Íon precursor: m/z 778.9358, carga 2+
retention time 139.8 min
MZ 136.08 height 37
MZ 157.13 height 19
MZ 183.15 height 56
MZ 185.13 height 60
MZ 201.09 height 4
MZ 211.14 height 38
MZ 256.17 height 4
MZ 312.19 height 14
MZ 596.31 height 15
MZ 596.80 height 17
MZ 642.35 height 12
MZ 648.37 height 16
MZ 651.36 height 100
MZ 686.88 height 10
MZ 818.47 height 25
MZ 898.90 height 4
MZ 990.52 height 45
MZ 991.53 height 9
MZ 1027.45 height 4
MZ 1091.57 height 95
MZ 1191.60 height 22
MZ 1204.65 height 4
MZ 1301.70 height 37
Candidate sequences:
1. ALAPITGDGLSTSVVR	90%
Modifications: none
Formula: C67H117N19O23
Theoretical neutral mass: 1555.8570 Da
Precursor error: +0.0 ppm
Matched intensity: 83%
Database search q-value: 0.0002
Taxon: Pseudomonas putida
Measured neutral mass: 1555.857 Da
Residues the ladder does not order: A1-L2, G7-D8, G9-L10, S11-R16
Peak labels:
* 648.37 = y6
* 818.47 = y8
* 990.52 = y10
* 1091.57 = y11
* 1204.65 = y12
* 1301.70 = y13
* 651.36 = y13^2
* 686.88 = y14^2
* 185.13 = b2
* 256.17 = b3
* 642.35 = y13-H2O^2
* 157.13 = a2
* 183.15 = int. PI-CO
* 211.14 = int. PI
* 312.19 = int. PIT

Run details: Organism of origin: Pseudomonas putida KT2440. The sample: strain: PaW85 (KT2440 isogenic); material: whole cells; genotype: wild type; medium: M9 glucose + casamino acids; time: mid-log phase. enzyme=trypsin. Analysis was carried out on LTQ Orbitrap XL.